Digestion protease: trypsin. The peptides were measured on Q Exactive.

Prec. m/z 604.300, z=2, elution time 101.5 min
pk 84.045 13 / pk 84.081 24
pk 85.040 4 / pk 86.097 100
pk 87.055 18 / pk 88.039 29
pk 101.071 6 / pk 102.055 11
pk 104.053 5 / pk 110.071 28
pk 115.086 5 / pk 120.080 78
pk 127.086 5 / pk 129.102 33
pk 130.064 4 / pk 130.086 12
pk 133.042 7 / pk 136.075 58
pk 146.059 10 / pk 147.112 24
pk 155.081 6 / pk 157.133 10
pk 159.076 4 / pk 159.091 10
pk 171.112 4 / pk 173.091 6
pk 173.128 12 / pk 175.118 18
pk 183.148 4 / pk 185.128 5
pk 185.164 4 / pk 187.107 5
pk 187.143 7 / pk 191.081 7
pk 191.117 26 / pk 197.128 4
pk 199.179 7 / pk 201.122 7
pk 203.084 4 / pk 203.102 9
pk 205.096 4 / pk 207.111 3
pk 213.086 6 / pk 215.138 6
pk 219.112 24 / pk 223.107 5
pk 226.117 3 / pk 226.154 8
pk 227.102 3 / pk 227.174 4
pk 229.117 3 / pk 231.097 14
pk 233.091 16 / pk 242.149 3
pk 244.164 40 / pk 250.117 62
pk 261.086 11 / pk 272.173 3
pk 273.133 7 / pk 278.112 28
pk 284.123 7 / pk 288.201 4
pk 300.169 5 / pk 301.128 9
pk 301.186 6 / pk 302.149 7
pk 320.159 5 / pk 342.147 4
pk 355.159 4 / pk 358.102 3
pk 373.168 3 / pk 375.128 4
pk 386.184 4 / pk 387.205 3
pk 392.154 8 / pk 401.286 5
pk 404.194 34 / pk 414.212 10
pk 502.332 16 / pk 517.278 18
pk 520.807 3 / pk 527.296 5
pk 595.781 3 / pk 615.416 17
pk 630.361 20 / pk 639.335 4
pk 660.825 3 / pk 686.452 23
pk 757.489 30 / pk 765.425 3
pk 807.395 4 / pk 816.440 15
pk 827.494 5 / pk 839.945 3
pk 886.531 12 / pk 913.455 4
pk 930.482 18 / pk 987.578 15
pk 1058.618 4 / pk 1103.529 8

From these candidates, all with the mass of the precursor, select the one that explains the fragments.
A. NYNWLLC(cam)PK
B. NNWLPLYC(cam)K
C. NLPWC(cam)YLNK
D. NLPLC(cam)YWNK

Option A, NYNWLLC(cam)PK. Matching b and y ions: 9 for A, 1 for B, 1 for C and 1 for D.

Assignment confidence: secure, 99%
What each peak is: y1+ at 147.112; y2+ at 244.164; y3+ at 404.194; y4+ at 517.278; y5+ at 630.361; y6+ at 816.440; y7+ at 930.482; b2+ at 278.112; b3+ at 392.154; y1-H2O+ at 129.102; y1-NH3+ at 130.086; y2-H2O+ at 226.154; y3-H2O+ at 386.184; y7-NH3+ at 913.455; b2-NH3+ at 261.086; b3-NH3+ at 375.128; a1+ at 87.055; a2+ at 250.117; precursor-NH3++ at 595.781; internal LLC(cam) at 387.205; internal NWL at 414.212; internal NWLL at 527.296; imm. K-NH3 at 84.081; imm. L/I at 86.097; imm. C(cam) at 133.042; imm. Y at 136.075; imm. W at 159.091
Probable co-eluting peptide: FATEAAITILR, 2+, precursor 603.35. Ions: y1+ at 175.118; b2+ at 219.112; y2+ at 288.201; b3+ at 320.159; y3+ at 401.286; y4+ at 502.332; y5+ at 615.416; y6+ at 686.452; y7+ at 757.489; y8+ at 886.531; y9+ at 987.578; y10+ at 1058.618